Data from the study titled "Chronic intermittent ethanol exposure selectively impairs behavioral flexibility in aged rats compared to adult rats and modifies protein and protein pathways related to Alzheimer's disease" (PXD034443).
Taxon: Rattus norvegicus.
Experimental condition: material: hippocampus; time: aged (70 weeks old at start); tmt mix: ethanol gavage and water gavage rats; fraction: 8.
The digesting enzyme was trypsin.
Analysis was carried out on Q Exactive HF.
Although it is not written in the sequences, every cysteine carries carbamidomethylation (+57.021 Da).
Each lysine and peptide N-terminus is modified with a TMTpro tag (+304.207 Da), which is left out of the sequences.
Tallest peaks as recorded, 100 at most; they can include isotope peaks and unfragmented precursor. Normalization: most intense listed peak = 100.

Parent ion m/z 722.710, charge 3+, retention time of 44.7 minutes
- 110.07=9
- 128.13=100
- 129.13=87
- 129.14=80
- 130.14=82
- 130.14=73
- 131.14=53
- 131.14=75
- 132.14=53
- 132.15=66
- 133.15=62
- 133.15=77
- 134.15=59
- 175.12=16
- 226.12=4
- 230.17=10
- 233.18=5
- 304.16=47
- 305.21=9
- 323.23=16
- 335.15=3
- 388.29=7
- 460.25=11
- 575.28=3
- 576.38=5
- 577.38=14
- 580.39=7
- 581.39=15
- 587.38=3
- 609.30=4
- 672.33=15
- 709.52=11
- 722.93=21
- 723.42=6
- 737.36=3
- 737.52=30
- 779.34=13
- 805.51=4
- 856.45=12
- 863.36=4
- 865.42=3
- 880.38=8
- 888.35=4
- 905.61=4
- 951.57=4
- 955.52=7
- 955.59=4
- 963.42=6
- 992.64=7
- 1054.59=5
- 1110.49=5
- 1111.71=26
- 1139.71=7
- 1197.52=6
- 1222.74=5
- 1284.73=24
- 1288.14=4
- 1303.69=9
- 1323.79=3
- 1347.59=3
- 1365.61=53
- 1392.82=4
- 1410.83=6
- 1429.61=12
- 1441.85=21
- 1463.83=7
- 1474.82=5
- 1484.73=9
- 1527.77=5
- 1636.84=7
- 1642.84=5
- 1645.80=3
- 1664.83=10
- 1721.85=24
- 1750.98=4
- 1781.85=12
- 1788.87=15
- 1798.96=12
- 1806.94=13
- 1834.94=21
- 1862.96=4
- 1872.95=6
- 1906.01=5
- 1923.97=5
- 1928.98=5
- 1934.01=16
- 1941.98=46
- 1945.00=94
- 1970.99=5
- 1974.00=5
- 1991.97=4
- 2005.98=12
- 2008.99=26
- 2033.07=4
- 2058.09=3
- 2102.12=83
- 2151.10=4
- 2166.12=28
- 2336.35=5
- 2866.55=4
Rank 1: KPASFM[Oxidation]TSICDER (99%)
Formula: C80[13C]14H154N20[15N]4O29S2; Matched intensity: 62%; Protein match: ATP-citrate synthase (Acly, P16638); Protein positions: 835-847; Taxon: Rattus norvegicus; Observed mass: 2165.108 Da; Stretches of unproven order: P2-A3, I9-D11
Peak annotations:
- 128.13: tag reporter
- 129.13: tag reporter
- 129.14: tag reporter
- 130.14: tag reporter
- 130.14: tag reporter
- 131.14: tag reporter
- 131.14: tag reporter
- 132.14: tag reporter
- 132.15: tag reporter
- 133.15: tag reporter
- 133.15: tag reporter
- 134.15: tag reporter
- 175.12: y1
- 304.16: y2
- 305.21: intact tag
- 709.52: a1
- 737.52: b1
- 779.34: y6
- 863.36: y7-NH3
- 880.38: y7
- 905.61: b3
- 963.42: y8-CH4SO
- 992.64: b4
- 1110.49: y9-CH4SO
- 1111.71: a5
- 1139.71: b5
- 1197.52: y10-CH4SO
- 1222.74: b6-CH4SO
- 1323.79: b7-CH4SO
- 1365.61: y12-CH4SO
- 1410.83: b8-CH4SO
- 1429.61: y12
- 1474.82: b8
- 1798.96: b11-CH4SO
- 1862.96: b11
- 1974.00: b12-H2O
- 2166.12: p